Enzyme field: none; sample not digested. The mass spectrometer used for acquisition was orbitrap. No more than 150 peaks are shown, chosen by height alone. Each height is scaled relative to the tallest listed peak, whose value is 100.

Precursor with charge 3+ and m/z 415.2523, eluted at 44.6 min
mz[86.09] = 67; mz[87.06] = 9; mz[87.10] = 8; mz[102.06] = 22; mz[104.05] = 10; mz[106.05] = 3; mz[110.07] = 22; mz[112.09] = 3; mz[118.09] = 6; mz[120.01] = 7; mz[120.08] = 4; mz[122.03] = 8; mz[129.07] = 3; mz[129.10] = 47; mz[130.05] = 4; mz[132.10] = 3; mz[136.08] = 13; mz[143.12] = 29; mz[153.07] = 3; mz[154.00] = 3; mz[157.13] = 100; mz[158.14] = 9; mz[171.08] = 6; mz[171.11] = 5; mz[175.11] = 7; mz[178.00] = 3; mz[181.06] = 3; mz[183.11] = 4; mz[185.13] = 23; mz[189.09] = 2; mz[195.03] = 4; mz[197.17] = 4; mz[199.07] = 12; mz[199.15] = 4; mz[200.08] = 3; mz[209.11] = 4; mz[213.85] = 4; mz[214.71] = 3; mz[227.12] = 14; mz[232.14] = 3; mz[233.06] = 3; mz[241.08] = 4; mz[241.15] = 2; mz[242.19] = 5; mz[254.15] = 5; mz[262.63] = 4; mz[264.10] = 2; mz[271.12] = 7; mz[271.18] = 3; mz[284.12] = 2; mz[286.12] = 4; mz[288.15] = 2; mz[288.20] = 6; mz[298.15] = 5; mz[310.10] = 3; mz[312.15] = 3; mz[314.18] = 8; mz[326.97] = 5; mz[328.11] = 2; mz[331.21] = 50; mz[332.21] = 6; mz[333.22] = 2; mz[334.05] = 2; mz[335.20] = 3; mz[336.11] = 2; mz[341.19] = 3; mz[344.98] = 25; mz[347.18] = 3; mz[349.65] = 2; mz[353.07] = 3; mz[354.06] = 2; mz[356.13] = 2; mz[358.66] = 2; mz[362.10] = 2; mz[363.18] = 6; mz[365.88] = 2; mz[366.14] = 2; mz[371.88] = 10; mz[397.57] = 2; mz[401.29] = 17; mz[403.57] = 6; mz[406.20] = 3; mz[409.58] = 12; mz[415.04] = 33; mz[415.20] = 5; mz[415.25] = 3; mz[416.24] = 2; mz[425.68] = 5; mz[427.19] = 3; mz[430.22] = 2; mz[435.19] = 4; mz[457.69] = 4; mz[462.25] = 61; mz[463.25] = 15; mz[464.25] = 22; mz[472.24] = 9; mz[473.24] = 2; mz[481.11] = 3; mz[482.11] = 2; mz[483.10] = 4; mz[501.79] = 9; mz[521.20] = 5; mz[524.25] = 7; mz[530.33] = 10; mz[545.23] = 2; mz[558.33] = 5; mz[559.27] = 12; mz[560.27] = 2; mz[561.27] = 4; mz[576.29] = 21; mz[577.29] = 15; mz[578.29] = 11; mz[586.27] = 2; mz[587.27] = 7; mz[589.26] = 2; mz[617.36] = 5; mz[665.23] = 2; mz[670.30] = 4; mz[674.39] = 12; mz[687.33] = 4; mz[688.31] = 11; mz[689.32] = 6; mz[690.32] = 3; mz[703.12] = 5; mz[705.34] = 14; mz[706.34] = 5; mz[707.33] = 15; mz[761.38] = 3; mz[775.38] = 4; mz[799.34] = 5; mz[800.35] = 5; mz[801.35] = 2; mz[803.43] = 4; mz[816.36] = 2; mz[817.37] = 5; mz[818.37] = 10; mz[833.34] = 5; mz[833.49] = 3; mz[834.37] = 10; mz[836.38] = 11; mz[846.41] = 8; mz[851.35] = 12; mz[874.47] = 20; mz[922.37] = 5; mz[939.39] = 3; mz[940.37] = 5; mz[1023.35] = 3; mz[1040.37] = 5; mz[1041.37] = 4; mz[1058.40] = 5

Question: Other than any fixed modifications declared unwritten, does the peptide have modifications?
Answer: No modifications to list.

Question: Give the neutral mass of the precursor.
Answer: Neutral mass = 3 × (m/z − 1.00728) = 1242.735 Da.

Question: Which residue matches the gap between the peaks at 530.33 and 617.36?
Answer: Observed difference: 87.03. Matching residue: serine (S). Residue mass: 87.03.

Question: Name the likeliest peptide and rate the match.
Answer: KLKAEGSEIRL
Assignment confidence: very strong, 99%

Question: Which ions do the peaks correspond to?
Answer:
86.09,Imm-L/I
102.06,Imm-E
112.09,Imm-R-NH3
132.10,y1
242.19,b2
271.18,y2-NH3
288.20,y2
401.29,y3
409.58,parent-NH3³⁺
415.25,parent³⁺
501.79,y9²⁺
530.33,y4
558.33,y10²⁺
617.36,y5
674.39,y6
803.43,y7
874.47,y8